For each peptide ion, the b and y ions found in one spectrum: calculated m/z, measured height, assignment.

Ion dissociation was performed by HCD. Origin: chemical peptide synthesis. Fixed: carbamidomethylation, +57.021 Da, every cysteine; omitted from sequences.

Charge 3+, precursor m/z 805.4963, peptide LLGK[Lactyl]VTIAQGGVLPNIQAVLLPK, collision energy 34
147.113 6 y1
227.175 7 b2
244.166 54 y2
284.197 5 b3
285.205 1 y5^2
357.250 14 y3
399.260 3 b7^2
434.779 8 b8^2
441.295 1 y8^2
470.334 10 y4
484.313 15 b4
498.808 4 b9^2
527.319 16 b10^2
546.842 31 y10^2
555.830 5 b11^2
569.402 7 y5
583.381 16 b5
603.384 8 y11^2
640.439 12 y6
681.429 3 y13^2
684.429 16 b6
768.498 17 y7
797.513 17 b7
823.996 1 b16^2
868.550 10 b8
881.582 12 y8
923.543 1 b18^2
995.625 12 y9
996.609 12 b9
1053.630 3 b10
1092.678 100 y10
1094.657 19 y21^2
1110.652 23 b11
1205.762 13 y11
1209.720 9 b12
1304.830 3 y12
1322.804 3 b13
1361.851 2 y13
1418.873 4 y14
1419.857 4 b14

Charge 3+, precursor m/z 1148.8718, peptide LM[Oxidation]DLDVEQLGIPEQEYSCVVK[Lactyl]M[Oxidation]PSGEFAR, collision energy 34
175.119 44 y1
376.154 8 b3
393.224 5 y3
763.373 100 y7
1130.540 6 b10
1209.593 6 y10

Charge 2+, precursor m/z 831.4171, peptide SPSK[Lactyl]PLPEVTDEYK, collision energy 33
147.113 48 y1
185.092 25 b2
272.124 12 b3
310.176 9 y2
472.240 24 b4
655.293 9 y5
754.362 9 y6
980.457 57 y8
1093.541 8 y9
1190.594 100 y10

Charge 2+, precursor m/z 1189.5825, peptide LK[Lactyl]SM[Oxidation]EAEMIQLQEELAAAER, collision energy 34
175.119 50 y1
304.162 17 y2
314.207 75 b2
375.199 41 y3
401.239 17 b3
446.236 53 y4
517.273 34 y5
630.357 30 y6
677.317 10 b5
748.355 9 b6
759.400 26 y7
877.397 8 b7
888.442 37 y8
1008.438 8 b8
1016.501 52 y9
1129.585 64 y10
1257.643 100 y11
1370.727 65 y12
1501.768 28 y13
1630.811 19 y14
1701.848 10 y15

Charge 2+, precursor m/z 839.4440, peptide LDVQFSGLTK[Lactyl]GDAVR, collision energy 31
175.119 22 y1
229.118 43 b2
274.187 5 y2
328.187 29 b3
345.224 43 y3
409.722 2 y7^2
456.245 18 b4
460.251 7 y4
517.273 33 y5
538.291 2 y10^2
603.314 5 b5
611.825 1 y11^2
675.854 2 y12^2
690.346 1 b6
717.389 21 y6
725.388 1 y13^2
747.367 4 b7
752.388 1 b14^2
818.437 46 y7
860.451 2 b8
931.521 13 y8
988.542 54 y9
1075.574 100 y10
1161.615 1 b10
1222.643 77 y11
1333.663 11 b12
1350.701 15 y12
1449.770 2 y13
1564.797 1 y14